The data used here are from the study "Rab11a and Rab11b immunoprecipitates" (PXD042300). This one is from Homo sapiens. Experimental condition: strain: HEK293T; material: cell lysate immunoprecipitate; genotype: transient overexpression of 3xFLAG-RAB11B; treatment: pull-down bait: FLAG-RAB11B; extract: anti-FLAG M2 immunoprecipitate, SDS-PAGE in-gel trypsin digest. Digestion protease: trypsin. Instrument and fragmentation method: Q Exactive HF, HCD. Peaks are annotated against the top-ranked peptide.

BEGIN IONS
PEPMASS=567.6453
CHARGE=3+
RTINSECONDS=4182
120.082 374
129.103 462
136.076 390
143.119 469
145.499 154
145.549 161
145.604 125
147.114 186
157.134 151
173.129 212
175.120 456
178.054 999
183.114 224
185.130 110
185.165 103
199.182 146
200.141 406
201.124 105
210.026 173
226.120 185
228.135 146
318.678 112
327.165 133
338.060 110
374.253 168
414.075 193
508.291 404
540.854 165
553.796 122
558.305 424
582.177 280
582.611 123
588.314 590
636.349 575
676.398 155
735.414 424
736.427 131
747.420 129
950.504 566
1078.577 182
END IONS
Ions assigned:
  120.082 imm(F)
  157.134 internal AL-CO
  173.129 internal TV-CO
  175.120 y_1
  183.114 internal TV-H2O
  185.130 internal AL
  200.141 a_2
  201.124 internal TV
  226.120 internal PQ
  228.135 b_2
  318.678 y_5^2+
  374.253 y_3
  508.291 b_5-H2O
  588.314 y_10^2+
  636.349 y_5
  735.414 y_6
  950.504 y_8
  1078.577 y_9
Best candidate: QVALNPQNTVFDAKR (confident, 99%)
Molecular formula: C74H121N23O23 | Calculated mass: 1699.9006 Da | Mass error: +7.9 ppm | Matched intensity: 50% | Cleavages seen: 8 of 14 | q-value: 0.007 | Protein match: Heat shock 70 kDa protein 1A (HSPA1A, P0DMV8) | Protein's organism: Homo sapiens | Measured neutral mass: 1699.914 Da